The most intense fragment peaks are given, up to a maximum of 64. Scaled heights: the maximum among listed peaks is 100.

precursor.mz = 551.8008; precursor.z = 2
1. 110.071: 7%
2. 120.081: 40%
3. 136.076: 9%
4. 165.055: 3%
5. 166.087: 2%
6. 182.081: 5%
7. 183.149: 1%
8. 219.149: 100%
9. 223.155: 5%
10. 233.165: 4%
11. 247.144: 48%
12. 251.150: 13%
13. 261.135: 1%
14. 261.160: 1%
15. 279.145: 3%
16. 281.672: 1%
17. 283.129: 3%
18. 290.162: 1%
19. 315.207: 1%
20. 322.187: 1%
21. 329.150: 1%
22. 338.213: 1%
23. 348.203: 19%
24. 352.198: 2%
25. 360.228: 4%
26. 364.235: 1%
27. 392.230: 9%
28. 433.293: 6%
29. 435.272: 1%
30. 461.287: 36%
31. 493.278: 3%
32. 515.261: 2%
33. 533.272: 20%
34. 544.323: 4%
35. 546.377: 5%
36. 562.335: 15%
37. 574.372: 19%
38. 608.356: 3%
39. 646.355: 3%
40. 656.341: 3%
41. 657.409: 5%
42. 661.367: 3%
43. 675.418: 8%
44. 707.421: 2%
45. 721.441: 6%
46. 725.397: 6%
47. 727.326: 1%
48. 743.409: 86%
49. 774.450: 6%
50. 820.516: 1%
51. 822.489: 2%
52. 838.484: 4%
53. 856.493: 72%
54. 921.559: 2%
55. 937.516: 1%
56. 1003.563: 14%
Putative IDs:
* LHALPELYF: probable, 90%
Modifications: none
Mass error: +1.1 ppm
Intensity explained: 14%
Cleavages seen: 6 of 8
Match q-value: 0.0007
Protein match: Translocating chain-associated membrane protein 2 (TRAM2, Q15035)
Residues: 172-180
Residues whose order the peaks leave open: L1-H2, P5-E6
Peak assignments:
120.081 immonium F
251.150 b2
136.076 immonium Y
110.071 immonium H
774.450 b7
223.155 a2
661.367 b6
166.087 y1
937.516 b8
322.187 b3
435.272 b4
329.150 y2
Likely interfering peptide: VFLPIHITY/2 at m/z 551.82, with y1 182.081, b2 247.144, y2 283.129, b3 360.228, y4 533.272, y5 646.355, b6 707.421, y6 743.409, y7 856.493, b8 921.559, y8 1003.563

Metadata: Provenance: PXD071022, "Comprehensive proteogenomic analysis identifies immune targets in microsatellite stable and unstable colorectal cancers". organism=Homo sapiens. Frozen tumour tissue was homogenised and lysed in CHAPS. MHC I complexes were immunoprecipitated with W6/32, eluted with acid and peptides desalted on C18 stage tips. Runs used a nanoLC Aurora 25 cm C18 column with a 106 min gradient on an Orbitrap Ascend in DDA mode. Experimental condition: material: primary tumor tissue (colon); clinical group: colorectal adenocarcinoma; extract: HLA class I peptides (W6/32 immunoprecipitation). Enzyme: none (no digestion step). The data come from Orbitrap Ascend.